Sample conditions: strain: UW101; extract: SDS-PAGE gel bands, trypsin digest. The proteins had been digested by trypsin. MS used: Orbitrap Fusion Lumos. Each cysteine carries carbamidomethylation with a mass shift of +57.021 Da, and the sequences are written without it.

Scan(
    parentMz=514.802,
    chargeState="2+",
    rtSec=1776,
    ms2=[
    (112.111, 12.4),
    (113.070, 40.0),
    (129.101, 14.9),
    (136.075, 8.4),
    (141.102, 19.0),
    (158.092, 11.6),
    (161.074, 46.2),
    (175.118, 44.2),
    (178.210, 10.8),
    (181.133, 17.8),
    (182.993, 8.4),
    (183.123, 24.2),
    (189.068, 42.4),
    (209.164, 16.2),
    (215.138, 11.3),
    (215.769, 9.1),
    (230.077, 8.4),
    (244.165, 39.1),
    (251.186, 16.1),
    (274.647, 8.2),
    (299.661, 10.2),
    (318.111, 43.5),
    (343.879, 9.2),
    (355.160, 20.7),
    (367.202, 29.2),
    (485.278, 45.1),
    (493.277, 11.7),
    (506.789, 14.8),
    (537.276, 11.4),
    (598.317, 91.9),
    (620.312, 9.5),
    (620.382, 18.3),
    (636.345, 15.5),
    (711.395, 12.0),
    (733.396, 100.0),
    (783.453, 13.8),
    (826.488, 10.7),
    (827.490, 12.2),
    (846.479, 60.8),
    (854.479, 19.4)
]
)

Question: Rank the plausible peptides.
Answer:
* (+26)-RIPVQYAR	85%
* none of these	15%

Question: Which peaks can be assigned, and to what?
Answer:
ion	m/z
y1	175.118
y4	537.276
y5	636.345
y6	733.396
y6^2+	367.202
y7	846.479
b1	183.123
b5	620.382
b6	783.453
b7	854.479
y1-17	158.092
a7	826.488
imm Y	136.075

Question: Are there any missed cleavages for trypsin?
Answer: 1 (after R1).

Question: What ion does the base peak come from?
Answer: The peak at m/z 733.396 is the ion y6, which here means the last 6 residues (PVQYAR), charge 1+.